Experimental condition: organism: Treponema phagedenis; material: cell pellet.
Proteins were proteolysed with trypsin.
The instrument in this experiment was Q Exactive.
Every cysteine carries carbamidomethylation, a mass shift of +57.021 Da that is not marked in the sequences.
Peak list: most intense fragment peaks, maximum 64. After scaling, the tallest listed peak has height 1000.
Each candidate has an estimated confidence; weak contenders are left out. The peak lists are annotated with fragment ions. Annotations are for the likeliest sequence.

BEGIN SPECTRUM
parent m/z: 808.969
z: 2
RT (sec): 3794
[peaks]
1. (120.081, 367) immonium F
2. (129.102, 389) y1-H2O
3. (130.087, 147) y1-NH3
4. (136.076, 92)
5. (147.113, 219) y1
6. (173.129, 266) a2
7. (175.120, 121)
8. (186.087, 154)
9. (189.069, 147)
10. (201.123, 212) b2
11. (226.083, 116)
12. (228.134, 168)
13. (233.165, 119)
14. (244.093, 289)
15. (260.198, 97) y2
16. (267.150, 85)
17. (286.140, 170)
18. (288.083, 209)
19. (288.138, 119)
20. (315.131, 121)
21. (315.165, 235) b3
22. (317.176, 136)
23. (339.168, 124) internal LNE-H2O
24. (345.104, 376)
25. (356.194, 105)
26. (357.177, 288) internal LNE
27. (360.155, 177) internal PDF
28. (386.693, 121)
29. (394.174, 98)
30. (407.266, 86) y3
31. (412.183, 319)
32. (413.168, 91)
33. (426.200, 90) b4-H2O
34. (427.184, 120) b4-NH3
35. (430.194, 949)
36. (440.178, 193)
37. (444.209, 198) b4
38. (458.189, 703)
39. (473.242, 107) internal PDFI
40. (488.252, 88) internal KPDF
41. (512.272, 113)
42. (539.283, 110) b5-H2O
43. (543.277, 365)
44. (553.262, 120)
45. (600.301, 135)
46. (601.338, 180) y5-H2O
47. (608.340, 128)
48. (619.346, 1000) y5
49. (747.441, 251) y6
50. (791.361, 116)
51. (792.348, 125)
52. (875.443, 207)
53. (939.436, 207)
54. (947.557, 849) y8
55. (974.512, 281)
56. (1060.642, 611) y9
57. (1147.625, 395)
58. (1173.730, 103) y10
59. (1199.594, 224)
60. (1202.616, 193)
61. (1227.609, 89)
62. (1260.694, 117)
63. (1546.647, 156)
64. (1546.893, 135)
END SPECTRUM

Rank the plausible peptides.
SLNELISLKPDFIK (very high)

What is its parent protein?
SAF domain protein (FUT82_11785, A0A0B7H211, Treponema phagedenis), residues 141 to 154.

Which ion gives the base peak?
m/z 619.346 represents y5, namely the last 5 residues (PDFIK), charge 1+.